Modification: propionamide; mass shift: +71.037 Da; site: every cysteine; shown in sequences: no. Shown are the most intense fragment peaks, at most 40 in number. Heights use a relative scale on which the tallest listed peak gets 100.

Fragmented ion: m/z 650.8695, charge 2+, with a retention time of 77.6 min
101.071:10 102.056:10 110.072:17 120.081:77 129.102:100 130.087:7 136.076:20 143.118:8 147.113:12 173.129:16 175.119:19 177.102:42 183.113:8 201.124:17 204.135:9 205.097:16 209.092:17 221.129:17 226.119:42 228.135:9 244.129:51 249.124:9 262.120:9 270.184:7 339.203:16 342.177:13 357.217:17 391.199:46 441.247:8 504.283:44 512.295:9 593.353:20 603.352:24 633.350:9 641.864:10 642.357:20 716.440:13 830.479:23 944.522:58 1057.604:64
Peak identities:
147.113 → y1 +K
391.199 → y3 +FD[Dehydrated]
504.283 → y4 +L
603.352 → y5 +V
716.440 → y6 +L
830.479 → y7 +N
944.522 → y8 +N
593.353 → y10^2 +KL
244.129 → b2 +DK
357.217 → b3 +L
1057.604 → b9
129.102 → y1-H2O
130.087 → y1-NH3
226.119 → b2-H2O
339.203 → b3-H2O
641.864 → precursor-H2O^2
642.357 → precursor-NH3^2
228.135 → internal LN
342.177 → internal LNN
441.247 → internal NNLV
120.081 → F immonium
Call: DKLNNLVLFD[Dehydrated]K
Probability: 0.75
Alternatives: anything else 0.25

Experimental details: Sample source (organism): Homo sapiens. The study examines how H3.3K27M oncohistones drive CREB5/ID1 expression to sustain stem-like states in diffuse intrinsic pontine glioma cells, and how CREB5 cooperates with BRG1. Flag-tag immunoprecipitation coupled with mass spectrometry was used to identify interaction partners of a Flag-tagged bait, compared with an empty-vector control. Conditions of this sample: material: anti-Flag immunoprecipitate from whole-cell lysate; extract: Flag affinity pull-down, SDS-PAGE gel bands. enzyme=trypsin. Spectra were recorded on Q Exactive HF using HCD fragmentation.